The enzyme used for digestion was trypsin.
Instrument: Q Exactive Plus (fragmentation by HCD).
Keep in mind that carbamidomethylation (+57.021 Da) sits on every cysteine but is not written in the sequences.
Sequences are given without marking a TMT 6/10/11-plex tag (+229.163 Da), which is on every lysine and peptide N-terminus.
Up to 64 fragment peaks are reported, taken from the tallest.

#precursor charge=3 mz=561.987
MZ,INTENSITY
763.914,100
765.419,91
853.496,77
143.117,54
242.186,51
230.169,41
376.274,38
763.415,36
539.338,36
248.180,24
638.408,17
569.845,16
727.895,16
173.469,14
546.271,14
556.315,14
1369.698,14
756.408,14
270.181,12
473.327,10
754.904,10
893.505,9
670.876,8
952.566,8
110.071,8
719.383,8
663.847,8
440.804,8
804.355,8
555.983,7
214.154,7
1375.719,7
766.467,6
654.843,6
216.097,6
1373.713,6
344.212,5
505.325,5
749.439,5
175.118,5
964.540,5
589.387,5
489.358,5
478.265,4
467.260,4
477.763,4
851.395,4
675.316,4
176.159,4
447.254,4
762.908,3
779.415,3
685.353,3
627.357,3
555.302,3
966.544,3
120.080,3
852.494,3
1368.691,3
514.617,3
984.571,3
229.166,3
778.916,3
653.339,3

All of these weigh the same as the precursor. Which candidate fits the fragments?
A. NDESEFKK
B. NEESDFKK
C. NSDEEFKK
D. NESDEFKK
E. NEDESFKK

Best fit: C

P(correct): 0.99
Peak identities: imm(F) at 120.080, tag ion at 230.169, b1 at 344.212, y1 at 376.274, y3(2+) at 440.804, y4(2+) at 505.325, b3 at 546.271, precursor-H2O(3+) at 555.983, precursor-NH3(3+) at 556.315, y5(2+) at 569.845, y6(2+) at 627.357, b7(2+) at 654.843, y7(2+) at 670.876, b4 at 675.316, b5 at 804.355